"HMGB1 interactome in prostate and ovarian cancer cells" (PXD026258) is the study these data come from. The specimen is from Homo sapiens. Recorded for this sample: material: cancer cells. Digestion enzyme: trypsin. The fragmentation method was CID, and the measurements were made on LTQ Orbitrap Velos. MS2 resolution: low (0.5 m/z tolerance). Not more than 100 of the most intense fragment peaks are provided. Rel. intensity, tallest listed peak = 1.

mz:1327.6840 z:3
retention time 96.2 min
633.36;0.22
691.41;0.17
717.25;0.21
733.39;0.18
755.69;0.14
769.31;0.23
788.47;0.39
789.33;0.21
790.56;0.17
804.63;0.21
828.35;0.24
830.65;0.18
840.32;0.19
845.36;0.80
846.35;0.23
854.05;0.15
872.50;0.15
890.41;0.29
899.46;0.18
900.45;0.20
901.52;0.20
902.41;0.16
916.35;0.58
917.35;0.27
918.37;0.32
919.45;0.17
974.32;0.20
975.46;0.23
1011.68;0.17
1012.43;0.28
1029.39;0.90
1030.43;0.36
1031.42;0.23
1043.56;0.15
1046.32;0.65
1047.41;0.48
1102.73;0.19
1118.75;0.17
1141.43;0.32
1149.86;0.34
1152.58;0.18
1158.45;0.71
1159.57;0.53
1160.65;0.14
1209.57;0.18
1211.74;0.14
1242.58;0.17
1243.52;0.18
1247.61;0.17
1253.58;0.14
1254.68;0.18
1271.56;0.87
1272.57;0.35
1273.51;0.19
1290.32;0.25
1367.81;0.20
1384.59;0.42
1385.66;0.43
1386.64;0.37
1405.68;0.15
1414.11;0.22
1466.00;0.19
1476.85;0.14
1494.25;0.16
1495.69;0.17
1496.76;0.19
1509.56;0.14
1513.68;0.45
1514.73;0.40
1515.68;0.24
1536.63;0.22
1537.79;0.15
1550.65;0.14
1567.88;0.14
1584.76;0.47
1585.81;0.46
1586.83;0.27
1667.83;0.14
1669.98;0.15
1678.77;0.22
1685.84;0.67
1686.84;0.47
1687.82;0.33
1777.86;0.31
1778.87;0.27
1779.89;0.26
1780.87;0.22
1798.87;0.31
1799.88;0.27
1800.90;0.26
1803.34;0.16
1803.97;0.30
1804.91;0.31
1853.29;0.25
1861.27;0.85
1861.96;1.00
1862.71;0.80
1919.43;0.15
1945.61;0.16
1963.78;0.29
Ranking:
1) GNYAERVGAGAPVYMAAVLEYLTAEILELAGNAARDNK: 0.90
Modified residues: none; Elemental formula: C175H278N48O56S; Calculated mass: 3980.0102 Da; Precursor mass error: +5.0 ppm; Share of listed intensity explained: 54%; Bonds covered: 22 of 37; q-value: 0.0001; Order not fixed by the main ion series: G1-E5, R6-G8, A11-V13, L19-Y21, N32-R35, N37-K38
Peak assignments:
- 788.47: y7
- 789.33: y7 isotope
- 845.36: y8
- 846.35: y8 isotope
- 916.35: y9
- 917.35: y9 isotope
- 918.37: b9
- 919.45: b9 isotope
- 975.46: b10
- 1012.43: y10-NH3
- 1029.39: y10
- 1030.43: y10 isotope
- 1046.32: b11 or y19++
- 1102.73: y20++
- 1149.86: y33+++
- 1158.45: y11
- 1159.57: y11 isotope
- 1242.58: b13
- 1253.58: y12-H2O
- 1271.56: y12
- 1272.57: y12 isotope
- 1384.59: y13
- 1385.66: y13 isotope
- 1405.68: b14
- 1476.85: b28++
- 1495.69: y14-H2O
- 1513.68: y14
- 1514.73: y14 isotope
- 1536.63: b15
- 1537.79: b15 isotope
- 1567.88: y30++
- 1584.76: y15
- 1585.81: y15 isotope
- 1678.77: b17
- 1685.84: y16
- 1686.84: y16 isotope
- 1777.86: b18
- 1778.87: b18 isotope
- 1798.87: y17
- 1799.88: y17 isotope
- 1803.34: b35++
- 1861.27: b36++